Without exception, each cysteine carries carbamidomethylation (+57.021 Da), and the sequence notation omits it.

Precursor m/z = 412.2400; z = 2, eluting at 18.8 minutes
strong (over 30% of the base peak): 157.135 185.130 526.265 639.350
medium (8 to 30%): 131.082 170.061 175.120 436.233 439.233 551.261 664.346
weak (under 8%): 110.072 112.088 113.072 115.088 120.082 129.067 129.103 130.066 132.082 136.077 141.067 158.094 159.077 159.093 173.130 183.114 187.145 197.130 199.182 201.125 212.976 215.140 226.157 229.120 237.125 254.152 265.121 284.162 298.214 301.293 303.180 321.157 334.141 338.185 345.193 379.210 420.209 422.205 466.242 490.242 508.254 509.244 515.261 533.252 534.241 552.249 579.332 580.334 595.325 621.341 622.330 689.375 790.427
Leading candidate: AILSTYR
Probability correct: 99%
Mods: none | Molecular formula: C37H62N10O11 | Monoisotopic mass: 822.4600 Da | Backbone bonds with an ion: 5 of 6 | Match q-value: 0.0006 | Taxon: Homo sapiens | Stretches of unproven order: A1-I2
Marked peaks: 157.135 = a2, 639.350 = y5, 526.265 = y4, 185.130 = b2, 175.120 = y1, 439.233 = y3, 136.077 = immonium Y, 201.125 = int. LS, 321.157 = y2-NH3, 158.094 = y1-NH3, 621.341 = y5-H2O, 622.330 = y5-NH3, 338.185 = y2, 173.130 = int. LS-CO, 422.205 = y3-NH3, 508.254 = y4-H2O, 237.125 = int. TY-CO, 265.121 = int. TY, 112.088 = immonium R-NH3, 298.214 = b3, 509.244 = y4-NH3, 183.114 = int. LS-H2O

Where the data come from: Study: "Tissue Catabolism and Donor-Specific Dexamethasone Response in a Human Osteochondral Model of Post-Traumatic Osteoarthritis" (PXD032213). Species sampled: Homo sapiens. Recorded for this sample: material: explant culture medium; clinical group: normal (Collins grade 0-1); treatment: mechanical injury + TNF-alpha/IL-6/sIL-6R; dose: 60% strain impact; 25 ng/mL TNF-alpha + 50 ng/mL IL-6 + 250 ng/mL sIL-6R; time: pooled medium days 3-21; medium: low-glucose phenol red-free DMEM. Digestion protease: trypsin. How were the spectra acquired? On Q Exactive HF-X, using HCD.